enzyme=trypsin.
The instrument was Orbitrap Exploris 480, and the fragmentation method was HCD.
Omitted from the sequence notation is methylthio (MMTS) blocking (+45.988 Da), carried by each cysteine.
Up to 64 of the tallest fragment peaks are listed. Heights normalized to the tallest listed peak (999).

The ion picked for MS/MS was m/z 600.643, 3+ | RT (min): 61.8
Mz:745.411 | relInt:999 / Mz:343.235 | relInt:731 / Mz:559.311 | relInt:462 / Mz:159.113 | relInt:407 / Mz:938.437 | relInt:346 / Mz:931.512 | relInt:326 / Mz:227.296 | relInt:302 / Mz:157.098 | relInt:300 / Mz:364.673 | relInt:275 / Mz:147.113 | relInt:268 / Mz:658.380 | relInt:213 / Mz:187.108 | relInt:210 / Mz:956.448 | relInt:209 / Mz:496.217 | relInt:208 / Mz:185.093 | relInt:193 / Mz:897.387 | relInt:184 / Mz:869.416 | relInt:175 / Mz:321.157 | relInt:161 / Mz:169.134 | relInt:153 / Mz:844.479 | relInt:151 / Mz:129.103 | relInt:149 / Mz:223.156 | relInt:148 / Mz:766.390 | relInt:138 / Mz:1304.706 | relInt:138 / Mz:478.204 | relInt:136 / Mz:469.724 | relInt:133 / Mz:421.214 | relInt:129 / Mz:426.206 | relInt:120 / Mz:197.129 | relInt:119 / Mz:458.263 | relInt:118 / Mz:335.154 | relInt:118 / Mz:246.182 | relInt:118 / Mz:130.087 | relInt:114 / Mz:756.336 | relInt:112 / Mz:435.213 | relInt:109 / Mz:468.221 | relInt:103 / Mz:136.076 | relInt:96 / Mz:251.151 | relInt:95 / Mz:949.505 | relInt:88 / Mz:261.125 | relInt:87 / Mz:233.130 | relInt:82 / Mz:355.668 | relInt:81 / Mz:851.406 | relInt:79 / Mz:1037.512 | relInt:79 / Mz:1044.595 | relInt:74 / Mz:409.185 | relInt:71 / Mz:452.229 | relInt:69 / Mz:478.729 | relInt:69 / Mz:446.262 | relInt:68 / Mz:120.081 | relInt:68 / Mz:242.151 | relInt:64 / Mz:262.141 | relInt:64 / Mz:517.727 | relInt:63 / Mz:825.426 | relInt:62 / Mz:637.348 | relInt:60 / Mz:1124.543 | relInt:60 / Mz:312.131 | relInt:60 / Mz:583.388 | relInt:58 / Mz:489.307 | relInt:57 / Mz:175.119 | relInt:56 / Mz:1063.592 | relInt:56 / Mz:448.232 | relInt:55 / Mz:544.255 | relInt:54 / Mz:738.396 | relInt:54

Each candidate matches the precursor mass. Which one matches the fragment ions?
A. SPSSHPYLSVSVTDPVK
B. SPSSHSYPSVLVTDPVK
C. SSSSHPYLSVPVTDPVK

Answer: A
Matched b and y ions stand at 18 for A, 9 for B and 6 for C.

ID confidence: very strong
Annotated peaks:
y(1)-H2O 129.103
y(1)-NH3 130.087
imm. Y 136.076
y(1) 147.113
a(2) 157.098
int. SV-CO 159.113
int. PV-CO 169.134
b(2) 185.093
int. SV 187.108
int. PV 197.129
int. PY-CO 233.130
y(2) 246.182
int. PY 261.125
int. SSH 312.131
y(3) 343.235
int. PSSH 409.185
b(8)-H2O 2+ 426.206
b(8) 2+ 435.213
y(4) 458.263
a(5) 468.221
b(9)-H2O 2+ 469.724
b(5)-H2O 478.204
b(9) 2+ 478.729
b(5) 496.217
y(5) 559.311
y(6) 658.380
y(7) 745.411
b(7) 756.336
y(8) 844.479
b(8)-H2O 851.406
b(8) 869.416
y(9) 931.512
b(9)-H2O 938.437
b(9) 956.448
b(10)-H2O 1037.512
y(10) 1044.595
b(11)-H2O 1124.543
y(12) 1304.706